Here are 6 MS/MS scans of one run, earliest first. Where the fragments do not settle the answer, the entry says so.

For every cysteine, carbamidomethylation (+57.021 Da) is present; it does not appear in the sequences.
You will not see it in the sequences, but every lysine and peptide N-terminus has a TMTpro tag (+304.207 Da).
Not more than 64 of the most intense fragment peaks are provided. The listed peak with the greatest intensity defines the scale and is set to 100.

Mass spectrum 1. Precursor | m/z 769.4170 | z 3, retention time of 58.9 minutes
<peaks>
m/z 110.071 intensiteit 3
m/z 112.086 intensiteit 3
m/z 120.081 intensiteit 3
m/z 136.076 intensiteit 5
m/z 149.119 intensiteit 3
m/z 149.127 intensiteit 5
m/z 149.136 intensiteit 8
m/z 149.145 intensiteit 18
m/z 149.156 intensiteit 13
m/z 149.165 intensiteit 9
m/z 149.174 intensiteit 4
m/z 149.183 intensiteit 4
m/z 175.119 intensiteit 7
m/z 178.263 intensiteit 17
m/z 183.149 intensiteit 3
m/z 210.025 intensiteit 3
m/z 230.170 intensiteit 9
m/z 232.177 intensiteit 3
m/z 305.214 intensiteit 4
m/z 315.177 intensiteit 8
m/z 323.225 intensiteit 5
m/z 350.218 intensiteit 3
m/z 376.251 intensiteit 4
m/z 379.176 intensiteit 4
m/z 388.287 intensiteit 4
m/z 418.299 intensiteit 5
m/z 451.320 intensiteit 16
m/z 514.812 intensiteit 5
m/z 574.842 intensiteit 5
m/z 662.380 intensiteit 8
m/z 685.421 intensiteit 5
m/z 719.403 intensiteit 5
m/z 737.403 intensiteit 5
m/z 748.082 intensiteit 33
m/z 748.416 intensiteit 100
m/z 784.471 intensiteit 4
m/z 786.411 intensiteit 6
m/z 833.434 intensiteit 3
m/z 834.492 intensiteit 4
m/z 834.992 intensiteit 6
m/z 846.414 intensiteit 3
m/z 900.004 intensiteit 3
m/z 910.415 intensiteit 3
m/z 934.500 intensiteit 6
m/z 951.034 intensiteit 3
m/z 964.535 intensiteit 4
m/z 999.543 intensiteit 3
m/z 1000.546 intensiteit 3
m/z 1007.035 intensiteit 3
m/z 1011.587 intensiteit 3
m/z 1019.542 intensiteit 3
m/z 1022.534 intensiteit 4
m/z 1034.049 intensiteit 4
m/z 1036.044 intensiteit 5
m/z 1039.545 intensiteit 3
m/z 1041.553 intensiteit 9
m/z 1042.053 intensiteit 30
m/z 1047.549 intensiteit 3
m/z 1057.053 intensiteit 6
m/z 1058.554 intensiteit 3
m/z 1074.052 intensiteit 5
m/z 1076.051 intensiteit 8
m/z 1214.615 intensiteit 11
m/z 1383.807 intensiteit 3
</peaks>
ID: AASGAPLRPATVLGTMEM[+15.9949]GR
Probability correct: 0.90
Assignments: [(112.086, "imm(R-NH3)"), (175.119, "y1"), (305.214, "intact tag"), (315.177, "y3-CH4SO"), (376.251, "b1"), (379.176, "y3"), (514.812, "b8++"), (662.380, "b5"), (748.082, "p-CH4SO+++"), (834.492, "b15++"), (834.992, "b15++ isotope"), (846.414, "y8-CH4SO"), (900.004, "b16++"), (910.415, "y8"), (964.535, "b17++"), (1011.587, "b8-NH3"), (1214.615, "y12-CH4SO")]

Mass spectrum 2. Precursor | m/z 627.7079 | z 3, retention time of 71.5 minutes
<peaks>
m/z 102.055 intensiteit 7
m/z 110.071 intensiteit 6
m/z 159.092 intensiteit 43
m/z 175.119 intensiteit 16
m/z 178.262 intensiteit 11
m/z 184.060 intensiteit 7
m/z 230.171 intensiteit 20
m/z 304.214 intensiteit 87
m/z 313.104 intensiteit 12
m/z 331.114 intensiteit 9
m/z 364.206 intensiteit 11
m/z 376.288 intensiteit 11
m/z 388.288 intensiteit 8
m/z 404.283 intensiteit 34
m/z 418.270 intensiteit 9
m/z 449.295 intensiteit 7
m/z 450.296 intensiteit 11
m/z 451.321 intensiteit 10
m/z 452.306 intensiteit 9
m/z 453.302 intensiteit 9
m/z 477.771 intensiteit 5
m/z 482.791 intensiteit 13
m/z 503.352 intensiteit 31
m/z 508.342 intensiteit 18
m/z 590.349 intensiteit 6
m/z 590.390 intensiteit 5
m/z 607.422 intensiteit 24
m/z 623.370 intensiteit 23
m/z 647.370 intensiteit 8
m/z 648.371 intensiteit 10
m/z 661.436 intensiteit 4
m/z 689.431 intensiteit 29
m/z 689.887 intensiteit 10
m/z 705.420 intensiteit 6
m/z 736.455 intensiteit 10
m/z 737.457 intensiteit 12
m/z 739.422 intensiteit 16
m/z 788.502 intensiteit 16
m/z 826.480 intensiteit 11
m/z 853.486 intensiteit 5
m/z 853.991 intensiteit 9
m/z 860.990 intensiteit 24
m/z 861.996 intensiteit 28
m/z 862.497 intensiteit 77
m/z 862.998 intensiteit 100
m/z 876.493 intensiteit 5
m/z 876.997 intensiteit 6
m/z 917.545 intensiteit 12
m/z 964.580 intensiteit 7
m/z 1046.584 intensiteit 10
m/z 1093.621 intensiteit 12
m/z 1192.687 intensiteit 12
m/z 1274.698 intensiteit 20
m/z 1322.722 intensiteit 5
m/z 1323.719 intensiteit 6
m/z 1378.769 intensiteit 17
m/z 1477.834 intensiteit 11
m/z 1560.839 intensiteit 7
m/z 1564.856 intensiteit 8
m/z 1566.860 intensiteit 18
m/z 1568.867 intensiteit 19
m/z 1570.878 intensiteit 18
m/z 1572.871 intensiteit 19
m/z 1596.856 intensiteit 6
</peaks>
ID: VVWVEEIDKR
Probability correct: 0.50
Alternatives: VVWVEELDKR, probability 0.50
Assignments, assuming the first: [(102.055, "imm(E)"), (159.092, "imm(W)"), (175.119, "y1"), (304.214, "y2++"), (376.288, "a1"), (404.283, "b1"), (418.270, "y4++"), (482.791, "y5++"), (503.352, "b2"), (590.390, "y2-NH3"), (607.422, "y2"), (661.436, "a3"), (689.431, "b3"), (689.887, "y8++"), (705.420, "y3-NH3"), (739.422, "y9++"), (788.502, "b4"), (917.545, "b5"), (964.580, "y5"), (1046.584, "b6"), (1093.621, "y6"), (1192.687, "y7"), (1274.698, "b8"), (1378.769, "y8"), (1477.834, "y9")]

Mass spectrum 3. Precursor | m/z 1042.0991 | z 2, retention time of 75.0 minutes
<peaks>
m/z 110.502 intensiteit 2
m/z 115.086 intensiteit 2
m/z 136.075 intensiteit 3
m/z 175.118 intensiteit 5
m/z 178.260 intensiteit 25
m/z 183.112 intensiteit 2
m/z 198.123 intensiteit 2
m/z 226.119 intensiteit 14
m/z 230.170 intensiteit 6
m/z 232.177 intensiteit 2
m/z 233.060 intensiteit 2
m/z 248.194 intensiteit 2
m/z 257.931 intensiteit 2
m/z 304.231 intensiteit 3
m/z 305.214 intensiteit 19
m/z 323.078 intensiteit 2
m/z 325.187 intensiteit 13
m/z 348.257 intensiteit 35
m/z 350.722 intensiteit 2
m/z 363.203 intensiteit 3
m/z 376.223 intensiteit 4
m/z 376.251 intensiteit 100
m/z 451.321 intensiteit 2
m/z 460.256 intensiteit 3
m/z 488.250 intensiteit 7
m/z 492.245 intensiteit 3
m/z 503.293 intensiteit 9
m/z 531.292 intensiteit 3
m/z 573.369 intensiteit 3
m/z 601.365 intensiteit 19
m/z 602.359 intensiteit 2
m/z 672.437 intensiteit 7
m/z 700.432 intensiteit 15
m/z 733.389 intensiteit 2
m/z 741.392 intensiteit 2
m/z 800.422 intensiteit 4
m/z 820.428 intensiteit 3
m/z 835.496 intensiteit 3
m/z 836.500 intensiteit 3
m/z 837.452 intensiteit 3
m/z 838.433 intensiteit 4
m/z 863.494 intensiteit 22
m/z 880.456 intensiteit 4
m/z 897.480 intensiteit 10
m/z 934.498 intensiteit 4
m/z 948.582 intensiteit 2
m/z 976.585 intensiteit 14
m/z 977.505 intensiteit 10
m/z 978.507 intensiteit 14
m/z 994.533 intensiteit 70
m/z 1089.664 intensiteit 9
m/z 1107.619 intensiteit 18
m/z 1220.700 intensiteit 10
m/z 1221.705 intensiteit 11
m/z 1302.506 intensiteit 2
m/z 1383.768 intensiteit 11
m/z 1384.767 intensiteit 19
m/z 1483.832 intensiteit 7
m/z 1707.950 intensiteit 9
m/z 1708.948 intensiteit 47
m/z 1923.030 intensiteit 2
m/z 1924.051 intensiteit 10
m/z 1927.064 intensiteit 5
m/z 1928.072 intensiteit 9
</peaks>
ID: APQVYILPPPAEQLSR
Probability correct: 0.99
Assignments: [(136.075, "imm(Y)"), (175.118, "y1"), (198.123, "internal PQ-CO"), (226.119, "internal PQ"), (305.214, "intact tag"), (325.187, "internal PQV"), (348.257, "a1"), (363.203, "internal PPPA"), (376.223, "internal VYI"), (376.251, "b1"), (488.250, "internal PQVY"), (492.245, "internal PPPAE"), (503.293, "y4"), (573.369, "a3"), (601.365, "b3"), (672.437, "a4"), (700.432, "b4"), (800.422, "y7"), (835.496, "a5"), (836.500, "a5 isotope"), (863.494, "b5"), (880.456, "y8-NH3"), (897.480, "y8"), (948.582, "a6"), (976.585, "b6"), (977.505, "y9-NH3"), (994.533, "y9"), (1089.664, "b7"), (1107.619, "y10"), (1220.700, "y11"), (1221.705, "y11 isotope"), (1383.768, "y12"), (1707.950, "y15"), (1708.948, "b13")]

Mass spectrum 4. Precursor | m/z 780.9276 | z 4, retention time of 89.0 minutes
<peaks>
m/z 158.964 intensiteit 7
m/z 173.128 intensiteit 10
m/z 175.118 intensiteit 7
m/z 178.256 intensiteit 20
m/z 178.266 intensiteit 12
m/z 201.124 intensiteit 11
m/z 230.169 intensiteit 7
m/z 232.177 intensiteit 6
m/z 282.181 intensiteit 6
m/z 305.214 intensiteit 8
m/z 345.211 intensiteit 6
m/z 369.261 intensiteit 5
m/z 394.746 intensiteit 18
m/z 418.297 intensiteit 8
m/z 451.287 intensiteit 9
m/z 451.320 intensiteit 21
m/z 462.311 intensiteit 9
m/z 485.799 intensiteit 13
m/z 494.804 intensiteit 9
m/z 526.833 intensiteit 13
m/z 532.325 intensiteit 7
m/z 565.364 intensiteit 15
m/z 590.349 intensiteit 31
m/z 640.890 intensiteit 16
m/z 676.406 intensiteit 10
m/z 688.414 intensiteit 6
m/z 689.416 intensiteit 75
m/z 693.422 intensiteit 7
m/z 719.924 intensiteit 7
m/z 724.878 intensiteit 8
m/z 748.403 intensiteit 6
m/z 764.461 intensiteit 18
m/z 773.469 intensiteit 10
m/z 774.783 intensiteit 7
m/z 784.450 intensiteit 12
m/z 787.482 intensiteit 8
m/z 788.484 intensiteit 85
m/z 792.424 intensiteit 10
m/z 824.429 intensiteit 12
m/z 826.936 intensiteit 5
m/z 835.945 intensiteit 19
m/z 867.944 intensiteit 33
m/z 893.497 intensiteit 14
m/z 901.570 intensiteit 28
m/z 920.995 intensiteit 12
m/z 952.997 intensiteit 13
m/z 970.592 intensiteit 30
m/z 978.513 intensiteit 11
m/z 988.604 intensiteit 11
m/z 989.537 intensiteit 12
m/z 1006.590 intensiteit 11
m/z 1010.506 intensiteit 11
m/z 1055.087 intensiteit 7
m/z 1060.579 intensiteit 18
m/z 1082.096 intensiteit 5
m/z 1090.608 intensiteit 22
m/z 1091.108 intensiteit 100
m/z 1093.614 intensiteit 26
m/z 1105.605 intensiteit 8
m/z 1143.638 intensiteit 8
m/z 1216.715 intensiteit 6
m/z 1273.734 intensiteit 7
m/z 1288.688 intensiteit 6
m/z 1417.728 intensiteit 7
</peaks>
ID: IGDVVLSIDGISAQGM[+15.9949]THLEAQNK
Probability correct: 0.99
Assignments: [(173.128, "internal LS-CO"), (201.124, "internal LS"), (305.214, "intact tag"), (418.297, "b1"), (451.320, "y1"), (565.364, "y2"), (590.349, "b3"), (689.416, "b4"), (693.422, "y3"), (724.878, "y10++"), (764.461, "y4"), (788.484, "b5"), (792.424, "y12-CH4SO++"), (824.429, "y12++"), (835.945, "y13-CH4SO++"), (867.944, "y13++"), (893.497, "y5"), (901.570, "b6"), (920.995, "y15-CH4SO++"), (952.997, "y15++"), (970.592, "b7-H2O"), (978.513, "y16-CH4SO++"), (988.604, "b7"), (1006.590, "y6"), (1010.506, "y16++"), (1105.605, "b19-H2O++"), (1143.638, "y7"), (1216.715, "b9"), (1273.734, "b10")]
Likely interfering peptide: KSVEEVASEIQPFLR/3 at m/z 780.78, with y1 175.118, y4 532.325, y6 773.469, y8 989.537, y9 1060.579, y11 1288.688, y12 1417.728

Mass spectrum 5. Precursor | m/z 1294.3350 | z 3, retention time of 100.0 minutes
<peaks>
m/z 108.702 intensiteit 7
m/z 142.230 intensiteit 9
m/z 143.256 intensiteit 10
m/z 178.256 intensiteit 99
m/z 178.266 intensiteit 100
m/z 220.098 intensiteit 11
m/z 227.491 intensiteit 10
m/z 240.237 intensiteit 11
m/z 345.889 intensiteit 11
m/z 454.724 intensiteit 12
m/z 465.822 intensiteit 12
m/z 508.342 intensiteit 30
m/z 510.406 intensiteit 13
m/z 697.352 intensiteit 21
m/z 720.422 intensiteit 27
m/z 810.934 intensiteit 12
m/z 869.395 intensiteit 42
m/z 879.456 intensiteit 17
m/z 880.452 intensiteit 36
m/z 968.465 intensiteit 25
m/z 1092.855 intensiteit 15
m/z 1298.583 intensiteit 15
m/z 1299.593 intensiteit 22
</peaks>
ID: NYDGDVQSDILAQGFGSLGLM[+15.9949]TSVLVCPDGK
Probability correct: 0.60
Assignments: [(508.342, "y2"), (697.352, "b3"), (720.422, "y4"), (869.395, "b5"), (880.452, "y5"), (968.465, "b6"), (1298.583, "b9"), (1299.593, "b9 isotope")]

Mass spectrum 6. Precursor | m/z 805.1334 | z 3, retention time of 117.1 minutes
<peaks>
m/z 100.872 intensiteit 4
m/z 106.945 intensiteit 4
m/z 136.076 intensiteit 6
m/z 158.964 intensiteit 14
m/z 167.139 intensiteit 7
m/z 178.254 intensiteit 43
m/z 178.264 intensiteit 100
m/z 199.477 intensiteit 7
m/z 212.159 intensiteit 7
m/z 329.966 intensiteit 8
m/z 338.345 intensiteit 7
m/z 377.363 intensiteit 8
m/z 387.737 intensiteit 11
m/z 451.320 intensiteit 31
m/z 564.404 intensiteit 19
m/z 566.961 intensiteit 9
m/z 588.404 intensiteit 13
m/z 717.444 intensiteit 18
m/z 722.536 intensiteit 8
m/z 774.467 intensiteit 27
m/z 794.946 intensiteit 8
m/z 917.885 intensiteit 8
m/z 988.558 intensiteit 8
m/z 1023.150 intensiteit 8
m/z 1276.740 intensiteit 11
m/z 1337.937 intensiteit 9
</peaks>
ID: ALVEGVDQLLTDYQIK
Probability correct: 0.90
Assignments: [(136.076, "imm(Y)"), (451.320, "y1"), (564.404, "y2"), (588.404, "b3"), (717.444, "b4"), (774.467, "b5"), (988.558, "b7")]

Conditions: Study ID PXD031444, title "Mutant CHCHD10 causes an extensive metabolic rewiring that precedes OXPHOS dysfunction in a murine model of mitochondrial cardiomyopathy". Sample origin: Mus musculus. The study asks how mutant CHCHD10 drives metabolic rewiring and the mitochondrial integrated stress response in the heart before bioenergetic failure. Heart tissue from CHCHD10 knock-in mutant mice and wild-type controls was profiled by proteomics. The sample: material: heart. The protease here was trypsin. Which instrument and fragmentation? Orbitrap Fusion Lumos and HCD.